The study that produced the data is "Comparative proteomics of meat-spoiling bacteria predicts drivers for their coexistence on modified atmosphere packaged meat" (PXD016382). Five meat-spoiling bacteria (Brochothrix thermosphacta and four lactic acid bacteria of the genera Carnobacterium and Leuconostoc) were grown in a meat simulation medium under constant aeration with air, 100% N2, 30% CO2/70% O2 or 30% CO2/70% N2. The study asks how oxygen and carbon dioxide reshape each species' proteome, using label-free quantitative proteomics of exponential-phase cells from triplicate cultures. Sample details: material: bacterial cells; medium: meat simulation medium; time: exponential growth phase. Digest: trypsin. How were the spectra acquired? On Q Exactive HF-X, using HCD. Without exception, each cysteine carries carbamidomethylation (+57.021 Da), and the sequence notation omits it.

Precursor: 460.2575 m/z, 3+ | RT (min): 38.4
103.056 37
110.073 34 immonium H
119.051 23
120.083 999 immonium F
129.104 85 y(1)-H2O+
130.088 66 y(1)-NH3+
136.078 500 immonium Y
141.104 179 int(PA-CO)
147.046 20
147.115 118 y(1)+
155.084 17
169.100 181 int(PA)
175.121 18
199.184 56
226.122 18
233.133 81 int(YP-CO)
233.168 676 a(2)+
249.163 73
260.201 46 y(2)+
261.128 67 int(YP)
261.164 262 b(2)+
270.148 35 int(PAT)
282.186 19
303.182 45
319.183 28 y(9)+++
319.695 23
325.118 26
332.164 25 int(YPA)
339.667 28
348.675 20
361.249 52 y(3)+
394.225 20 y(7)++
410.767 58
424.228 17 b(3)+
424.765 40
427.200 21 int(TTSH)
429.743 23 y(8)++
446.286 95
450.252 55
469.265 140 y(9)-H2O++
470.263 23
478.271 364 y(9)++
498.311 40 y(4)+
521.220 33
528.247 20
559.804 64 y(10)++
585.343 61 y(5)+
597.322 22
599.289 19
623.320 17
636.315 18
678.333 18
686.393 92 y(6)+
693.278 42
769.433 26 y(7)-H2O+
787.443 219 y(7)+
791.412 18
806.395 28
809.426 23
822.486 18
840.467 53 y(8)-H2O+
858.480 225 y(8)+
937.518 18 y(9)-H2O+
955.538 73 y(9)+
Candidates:
1) FLYPATTSHTLK: 0.99
PTMs: none | Precursor error: +15.5 ppm | Matched intensity: 84% | Bonds covered: 10 of 11 | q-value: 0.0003 | Residues the ladder does not order: F1-L2